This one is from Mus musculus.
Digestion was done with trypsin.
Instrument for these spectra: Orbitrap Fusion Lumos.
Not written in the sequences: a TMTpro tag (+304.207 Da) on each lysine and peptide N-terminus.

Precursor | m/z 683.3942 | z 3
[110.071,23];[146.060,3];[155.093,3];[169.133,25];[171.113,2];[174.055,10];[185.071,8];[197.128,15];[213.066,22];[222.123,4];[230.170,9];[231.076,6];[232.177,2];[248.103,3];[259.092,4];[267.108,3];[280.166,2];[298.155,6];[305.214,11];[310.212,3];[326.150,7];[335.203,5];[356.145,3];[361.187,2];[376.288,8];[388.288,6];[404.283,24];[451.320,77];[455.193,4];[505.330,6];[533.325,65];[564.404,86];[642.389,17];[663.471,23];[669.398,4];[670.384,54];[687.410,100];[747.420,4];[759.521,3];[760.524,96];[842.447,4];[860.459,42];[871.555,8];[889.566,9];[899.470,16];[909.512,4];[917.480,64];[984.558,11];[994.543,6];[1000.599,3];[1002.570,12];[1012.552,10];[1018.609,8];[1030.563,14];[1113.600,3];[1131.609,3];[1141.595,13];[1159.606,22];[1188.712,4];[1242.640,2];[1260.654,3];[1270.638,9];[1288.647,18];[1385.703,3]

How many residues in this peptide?
Its length is 12 residues.

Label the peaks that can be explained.
760.524 (y4+), 564.404 (y2+), 451.320 (y1+), 533.325 (b2+), 917.480 (b5+), 670.384 (b3+), 860.459 (b4+), 169.133 (internal-PV-CO), 404.283 (b1+), 110.071 (immonium H), 663.471 (y3+), 1159.606 (b7+), 1288.647 (b8+), 642.389 (a3+), 899.470 (b5-H2O+), 197.128 (internal-PV), 1030.563 (b6+), 1141.595 (b7-H2O+), 1002.570 (a6+), 305.214 (tag ion), 1012.552 (b6-H2O+), 1270.638 (b8-H2O+), 889.566 (y5+), 1018.609 (y6+), 871.555 (y5-H2O+), 376.288 (a1+), 505.330 (a2+), 259.092 (internal-EE), 1188.712 (y8+), 842.447 (b4-H2O+), 1385.703 (b9+), 1260.654 (a8+), 1000.599 (y6-H2O+), 1131.609 (a7+), 356.145 (internal-EEP), 310.212 (internal-PVL), 267.108 (internal-EH), 248.103 (internal-W(kyn)G), 361.187 (internal-W(kyn)GL), 171.113 (internal-GL)

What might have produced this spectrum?
1. VEHW(kyn)GLEEPVLK - 90%

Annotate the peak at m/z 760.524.
You are looking at y4+ at m/z 760.524, which corresponds to the last 4 residues (PVLK), charge 1+.

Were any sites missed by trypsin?
No site was missed.